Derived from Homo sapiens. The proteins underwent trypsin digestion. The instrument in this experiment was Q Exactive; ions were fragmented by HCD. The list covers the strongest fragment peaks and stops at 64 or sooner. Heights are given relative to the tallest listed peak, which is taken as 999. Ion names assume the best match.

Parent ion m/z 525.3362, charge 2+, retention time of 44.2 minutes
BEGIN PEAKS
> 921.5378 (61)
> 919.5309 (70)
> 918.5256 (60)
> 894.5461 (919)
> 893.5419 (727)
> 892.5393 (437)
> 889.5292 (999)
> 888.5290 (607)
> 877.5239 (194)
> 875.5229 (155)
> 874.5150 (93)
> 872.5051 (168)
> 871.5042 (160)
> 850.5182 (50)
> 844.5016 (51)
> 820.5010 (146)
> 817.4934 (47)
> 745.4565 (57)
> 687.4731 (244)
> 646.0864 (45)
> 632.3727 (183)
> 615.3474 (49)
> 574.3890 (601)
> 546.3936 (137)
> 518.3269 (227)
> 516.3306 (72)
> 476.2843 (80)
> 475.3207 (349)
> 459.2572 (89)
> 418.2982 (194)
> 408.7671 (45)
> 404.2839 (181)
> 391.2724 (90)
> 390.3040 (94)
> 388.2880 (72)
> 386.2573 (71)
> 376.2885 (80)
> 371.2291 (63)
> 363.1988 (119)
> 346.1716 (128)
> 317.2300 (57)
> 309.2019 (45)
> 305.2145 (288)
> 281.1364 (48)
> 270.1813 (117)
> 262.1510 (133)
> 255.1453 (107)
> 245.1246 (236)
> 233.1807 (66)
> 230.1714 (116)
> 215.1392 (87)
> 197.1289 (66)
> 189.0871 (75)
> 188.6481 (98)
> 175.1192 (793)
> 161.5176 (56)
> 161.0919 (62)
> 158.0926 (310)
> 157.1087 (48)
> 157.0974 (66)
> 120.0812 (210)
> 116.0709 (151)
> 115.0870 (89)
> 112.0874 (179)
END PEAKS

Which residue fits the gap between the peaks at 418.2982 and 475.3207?
They sit 57.0225 apart, and that matches glycine (G) (residue mass 57.0215).

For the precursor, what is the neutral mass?
1048.658 Da, calculated as (m/z − 1.00728) × 2.

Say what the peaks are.
175.1192 -> y1 | 574.3890 -> b3 | 475.3207 -> b2 | 158.0926 -> y1-17 | 305.2145 -> tag ion | 687.4731 -> b4 | 245.1246 -> y2-17 | 418.2982 -> b1 | 632.3727 -> y6 | 112.0874 -> imm R-17 | 546.3936 -> a3 | 262.1510 -> y2 | 346.1716 -> y3-17 | 363.1988 -> y3 | 270.1813 -> GVL internal | 390.3040 -> a1 | 459.2572 -> y4-17 | 476.2843 -> y4 | 516.3306 -> precursor-18^2+ | 371.2291 -> GVLT internal | 615.3474 -> y6-17 | 157.1087 -> y1-18

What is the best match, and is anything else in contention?
(tmtpro)-LGVLTSR, 0.99